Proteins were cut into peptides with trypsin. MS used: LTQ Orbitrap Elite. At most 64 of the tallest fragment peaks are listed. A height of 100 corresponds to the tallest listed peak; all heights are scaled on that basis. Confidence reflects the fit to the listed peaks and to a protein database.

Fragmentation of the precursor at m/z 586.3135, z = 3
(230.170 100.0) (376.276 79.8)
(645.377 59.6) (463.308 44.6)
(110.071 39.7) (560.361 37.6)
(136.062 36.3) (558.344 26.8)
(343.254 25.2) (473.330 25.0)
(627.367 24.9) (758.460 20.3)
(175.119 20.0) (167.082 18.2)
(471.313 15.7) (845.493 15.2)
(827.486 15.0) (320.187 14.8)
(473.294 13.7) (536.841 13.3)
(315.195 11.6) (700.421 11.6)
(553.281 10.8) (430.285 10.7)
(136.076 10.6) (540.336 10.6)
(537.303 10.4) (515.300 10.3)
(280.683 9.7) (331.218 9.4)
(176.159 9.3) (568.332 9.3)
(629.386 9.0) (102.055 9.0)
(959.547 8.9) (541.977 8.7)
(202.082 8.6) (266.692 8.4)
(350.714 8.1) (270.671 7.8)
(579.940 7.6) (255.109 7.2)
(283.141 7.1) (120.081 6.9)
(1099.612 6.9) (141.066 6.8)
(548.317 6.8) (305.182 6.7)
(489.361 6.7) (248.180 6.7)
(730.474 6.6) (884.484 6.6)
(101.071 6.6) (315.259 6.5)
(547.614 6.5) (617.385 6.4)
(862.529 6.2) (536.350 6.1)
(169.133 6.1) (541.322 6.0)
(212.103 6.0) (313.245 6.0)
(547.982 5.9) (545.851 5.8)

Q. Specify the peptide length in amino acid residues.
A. 12 residues.

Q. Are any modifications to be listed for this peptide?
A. Modified: yes (a TMT 6/10/11-plex tag on the N-terminus, phosphorylation on S9 and a TMT 6/10/11-plex tag on K12).

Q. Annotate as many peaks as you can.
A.
  376.276 y1 +K(tmt)
  463.308 y2 +S
  560.361 y3 +P
  280.683 y3^2+
  343.254 b1 +(tmt)-I
  471.313 b2 +Q
  558.344 b3 +S
  645.377 b4 +S
  758.460 b5 +L
  845.493 b6 +S
  629.386 y4-H3PO4
  315.195 y4-H3PO4^2+
  700.421 y5-H3PO4
  350.714 y5-H3PO4^2+
  540.336 b3-H2O
  541.322 b3-NH3
  627.367 b4-H2O
  827.486 b6-H2O
  315.259 a1
  617.385 a4
  202.082 internal SN
  101.071 immonium Q
  230.170 cleaved tag

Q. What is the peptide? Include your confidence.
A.
1. (tmt)-IQSSLSNAS(ph)PSK(tmt) - firm

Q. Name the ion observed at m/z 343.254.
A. Assignment for m/z 343.254: b1, i.e. the first residue (I), charge 1+.

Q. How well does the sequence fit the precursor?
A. The deviation from the calculated m/z of 586.3131 is +0.7 ppm.